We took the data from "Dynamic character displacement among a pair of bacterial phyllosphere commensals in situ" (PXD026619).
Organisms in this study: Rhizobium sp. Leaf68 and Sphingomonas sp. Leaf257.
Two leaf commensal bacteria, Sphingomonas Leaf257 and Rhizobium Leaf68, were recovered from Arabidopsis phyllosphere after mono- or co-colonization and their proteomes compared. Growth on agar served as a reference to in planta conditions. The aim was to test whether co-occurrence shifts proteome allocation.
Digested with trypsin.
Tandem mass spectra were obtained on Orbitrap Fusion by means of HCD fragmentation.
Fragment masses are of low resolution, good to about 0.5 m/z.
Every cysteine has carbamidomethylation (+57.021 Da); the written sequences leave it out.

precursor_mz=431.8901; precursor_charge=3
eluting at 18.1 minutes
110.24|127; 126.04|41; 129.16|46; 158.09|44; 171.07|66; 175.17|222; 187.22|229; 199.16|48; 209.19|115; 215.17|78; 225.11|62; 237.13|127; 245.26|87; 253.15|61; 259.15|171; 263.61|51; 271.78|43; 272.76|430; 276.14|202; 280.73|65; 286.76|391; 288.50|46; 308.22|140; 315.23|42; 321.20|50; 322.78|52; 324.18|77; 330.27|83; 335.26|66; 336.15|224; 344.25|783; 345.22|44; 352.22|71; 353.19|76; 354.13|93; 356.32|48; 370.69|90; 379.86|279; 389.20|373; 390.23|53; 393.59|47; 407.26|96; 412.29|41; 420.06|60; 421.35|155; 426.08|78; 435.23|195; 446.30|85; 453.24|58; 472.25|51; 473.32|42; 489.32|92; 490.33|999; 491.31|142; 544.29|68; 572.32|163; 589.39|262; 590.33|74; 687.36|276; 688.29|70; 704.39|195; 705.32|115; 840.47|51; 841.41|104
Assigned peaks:
- 175.17: y1
- 276.14: y2
- 389.20: y3
- 490.33: y4
- 589.39: y5
- 704.39: y6
- 841.41: y7
- 421.35: y7 2+
- 354.13: b3
- 158.09: y1-NH3
- 259.15: y2-NH3
- 472.25: y4-H2O
- 199.16: b2-H2O
- 336.15: b3-H2O
- 435.23: b4-H2O
- 572.32: y5-NH3 or b5-H2O
- 687.36: y6-NH3 or b6-H2O
- 390.23: y3 isotope
- 491.31: y4 isotope
Call: ESHVHDVTITR - 0.99
Modifications: none
Molecular formula: C54H88N18O19
Monoisotopic mass: 1292.6473 Da
Share of listed intensity explained: 45%
Stretches of unproven order: E1-H3